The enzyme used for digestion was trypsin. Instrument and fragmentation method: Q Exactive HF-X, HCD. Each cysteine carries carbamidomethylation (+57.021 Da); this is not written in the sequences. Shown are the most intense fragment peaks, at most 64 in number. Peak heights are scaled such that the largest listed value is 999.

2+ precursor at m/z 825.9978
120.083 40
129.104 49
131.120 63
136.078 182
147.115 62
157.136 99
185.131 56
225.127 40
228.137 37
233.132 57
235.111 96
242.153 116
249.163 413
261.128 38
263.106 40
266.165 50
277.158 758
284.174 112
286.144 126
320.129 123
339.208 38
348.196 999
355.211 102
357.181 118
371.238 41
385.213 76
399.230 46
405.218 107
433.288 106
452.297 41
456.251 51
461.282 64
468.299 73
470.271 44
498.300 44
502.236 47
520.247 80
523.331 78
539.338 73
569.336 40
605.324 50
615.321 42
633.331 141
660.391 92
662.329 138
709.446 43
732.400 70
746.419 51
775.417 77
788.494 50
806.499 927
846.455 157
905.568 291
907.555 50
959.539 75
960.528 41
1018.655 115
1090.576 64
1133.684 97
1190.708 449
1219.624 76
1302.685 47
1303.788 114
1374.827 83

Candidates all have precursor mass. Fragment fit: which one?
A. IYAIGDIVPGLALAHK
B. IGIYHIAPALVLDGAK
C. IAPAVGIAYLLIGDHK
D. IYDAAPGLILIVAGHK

Option A, IYAIGDIVPGLALAHK.

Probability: 0.99
Annotation:
m/z 147.115: y1
m/z 284.174: y2
m/z 355.211: y3
m/z 468.299: y4
m/z 539.338: y5
m/z 709.446: y7
m/z 806.499: y8
m/z 905.568: y9
m/z 1018.655: y10
m/z 1133.684: y11
m/z 1190.708: y12
m/z 1303.788: y13
m/z 1374.827: y14
m/z 277.158: b2
m/z 348.196: b3
m/z 461.282: b4
m/z 633.331: b6
m/z 746.419: b7
m/z 129.104: y1-H2O
m/z 266.165: y2-H2O
m/z 615.321: b6-H2O
m/z 249.163: a2
m/z 433.288: a4
m/z 157.136: int. AI-CO
m/z 185.131: int. AI
m/z 235.111: int. YA
m/z 242.153: int. AIG
m/z 286.144: int. IGD
m/z 339.208: int. PGLA
m/z 357.181: int. AIGD
m/z 385.213: int. GDIV
m/z 399.230: int. IGDI
m/z 405.218: int. YAIG
m/z 523.331: int. PGLALA
m/z 136.078: imm. Y